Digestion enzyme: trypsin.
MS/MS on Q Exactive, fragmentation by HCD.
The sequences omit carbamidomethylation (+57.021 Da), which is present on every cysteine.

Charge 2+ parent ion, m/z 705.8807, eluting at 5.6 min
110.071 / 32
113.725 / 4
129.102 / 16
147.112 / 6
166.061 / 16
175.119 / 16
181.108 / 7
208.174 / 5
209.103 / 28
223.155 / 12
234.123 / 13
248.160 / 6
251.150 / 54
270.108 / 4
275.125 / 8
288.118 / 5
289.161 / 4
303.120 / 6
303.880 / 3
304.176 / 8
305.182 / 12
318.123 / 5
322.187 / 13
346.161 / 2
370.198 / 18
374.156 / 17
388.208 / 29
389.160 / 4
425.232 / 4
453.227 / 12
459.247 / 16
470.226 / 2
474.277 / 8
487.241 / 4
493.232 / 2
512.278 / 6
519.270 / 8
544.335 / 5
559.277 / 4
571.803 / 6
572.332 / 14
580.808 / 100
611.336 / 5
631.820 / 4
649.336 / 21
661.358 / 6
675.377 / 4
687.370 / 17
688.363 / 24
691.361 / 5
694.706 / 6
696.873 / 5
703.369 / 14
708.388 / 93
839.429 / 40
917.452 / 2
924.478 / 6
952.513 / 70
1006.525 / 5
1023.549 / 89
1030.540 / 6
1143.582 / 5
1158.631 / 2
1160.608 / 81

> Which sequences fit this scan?
1) LHHALMPHGKGGR (prob. 0.99)

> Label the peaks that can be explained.
imm. H at 110.07, y_1 at 175.12, int HA-CO at 181.11, int HA at 209.10, a_2 at 223.16, b_2 at 251.15, int HH at 275.13, y_3 at 289.16, int HAL at 322.19, int HHA at 346.16, b_3-H2O at 370.20, b_3 at 388.21, int HALM at 453.23, b_4 at 459.25, y_5 at 474.28, y_10 2+ at 512.28, a_5 at 544.34, b_5 at 572.33, y_11 2+ at 580.81, y_6 at 611.34, y_12 2+ at 649.34, a_6 at 675.38, y_7-NH3 at 691.36, prec-H2O 2+ at 696.87, b_6 at 703.37, y_7 at 708.39, y_8 at 839.43, y_9 at 952.51, y_10-NH3 at 1006.53, y_10 at 1023.55, y_11-NH3 at 1143.58, y_11 at 1160.61

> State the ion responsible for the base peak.
For m/z 580.808, the assignment is y_11 2+: the last 11 residues (HALMPHGKGGR), charge 2+.

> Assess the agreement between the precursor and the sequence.
The calculated value is m/z 705.8804, and the resulting error is +0.4 ppm.

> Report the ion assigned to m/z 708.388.
m/z 708.388 is labelled y_7, which refers to the last 7 residues (PHGKGGR), charge 1+.

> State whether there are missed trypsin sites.
Yes, 1; the enzyme did not cut after K10.